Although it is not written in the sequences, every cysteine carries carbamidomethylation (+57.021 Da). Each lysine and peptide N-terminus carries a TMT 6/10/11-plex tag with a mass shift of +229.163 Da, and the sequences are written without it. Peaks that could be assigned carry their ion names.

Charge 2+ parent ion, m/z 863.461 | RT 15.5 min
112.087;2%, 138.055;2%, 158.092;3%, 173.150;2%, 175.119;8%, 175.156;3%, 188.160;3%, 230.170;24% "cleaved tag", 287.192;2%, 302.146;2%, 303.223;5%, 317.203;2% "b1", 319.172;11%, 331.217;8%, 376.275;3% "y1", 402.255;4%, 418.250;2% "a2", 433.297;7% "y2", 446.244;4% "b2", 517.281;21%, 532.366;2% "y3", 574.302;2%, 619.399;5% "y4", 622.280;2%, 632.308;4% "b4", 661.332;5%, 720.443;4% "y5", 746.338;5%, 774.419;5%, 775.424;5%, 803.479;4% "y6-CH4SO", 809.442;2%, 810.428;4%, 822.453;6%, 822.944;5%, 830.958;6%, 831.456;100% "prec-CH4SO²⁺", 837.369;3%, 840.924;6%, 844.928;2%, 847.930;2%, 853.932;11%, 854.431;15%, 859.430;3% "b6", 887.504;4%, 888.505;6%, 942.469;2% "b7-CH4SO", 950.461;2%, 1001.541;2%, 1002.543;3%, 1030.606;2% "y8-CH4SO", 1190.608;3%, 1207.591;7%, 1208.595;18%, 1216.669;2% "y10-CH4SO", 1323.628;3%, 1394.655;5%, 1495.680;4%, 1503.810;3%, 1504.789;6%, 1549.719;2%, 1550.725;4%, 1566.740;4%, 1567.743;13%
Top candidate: SEGENIM[+15.9949]TSVGK 90%
Modified residues: oxidation on M7
Chemical formula: C66[13C]8H126N16[15N]2O26S
Theoretical neutral mass: 1724.9020 Da
Cleavages seen: 9 of 11
From protein: Coatomer subunit delta (ARCN1, Q5ZL57)
Protein positions: 244-255
Taxon: Gallus gallus
Precursor neutral mass: 1724.907 Da
Looks chimeric with: TADGSLLNTSSEGSR (2+, m/z 862.44): y1 175.119, y3 319.172, b2 402.255, b3 517.281, b4 574.302, y6 622.280, b5 661.332, b6 774.419, y8 837.369, b7 887.504, b8 1001.541, y12 1207.591

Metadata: This sample is of Gallus gallus origin. Conditions of this sample: strain: specific-pathogen-free chicken; material: bursa of Fabricius; fraction: 5. Enzyme: trypsin. The instrument in this experiment was Q Exactive Plus; ions were fragmented by HCD.